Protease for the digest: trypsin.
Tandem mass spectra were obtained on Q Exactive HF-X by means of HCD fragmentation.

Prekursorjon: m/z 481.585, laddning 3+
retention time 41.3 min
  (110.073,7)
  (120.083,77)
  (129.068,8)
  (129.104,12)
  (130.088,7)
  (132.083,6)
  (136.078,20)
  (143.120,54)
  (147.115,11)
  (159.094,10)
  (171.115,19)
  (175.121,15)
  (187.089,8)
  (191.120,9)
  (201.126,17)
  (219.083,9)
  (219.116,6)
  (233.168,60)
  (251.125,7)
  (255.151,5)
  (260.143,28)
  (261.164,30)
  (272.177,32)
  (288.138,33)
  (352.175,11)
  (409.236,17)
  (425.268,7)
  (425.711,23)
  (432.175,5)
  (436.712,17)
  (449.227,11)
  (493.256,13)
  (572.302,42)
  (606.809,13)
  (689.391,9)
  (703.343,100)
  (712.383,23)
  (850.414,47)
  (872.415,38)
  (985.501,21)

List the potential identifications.
AVTWIC[+57.0215]GTEHIR [secure]

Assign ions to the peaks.
y(1)+ (175.121), y(3)+ (425.268), y(6)+ (712.383), y(7)+ (872.415), y(7)++ (436.712), y(8)+ (985.501), y(8)++ (493.256), b(2)+ (171.115), a(2)+ (143.120), imm. H (110.073), imm. W (159.094)

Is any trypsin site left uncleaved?
No.

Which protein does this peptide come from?
Asparagine--tRNA ligase (asnS, A0AAW8RH71, Carnobacterium divergens), residues 407 to 418.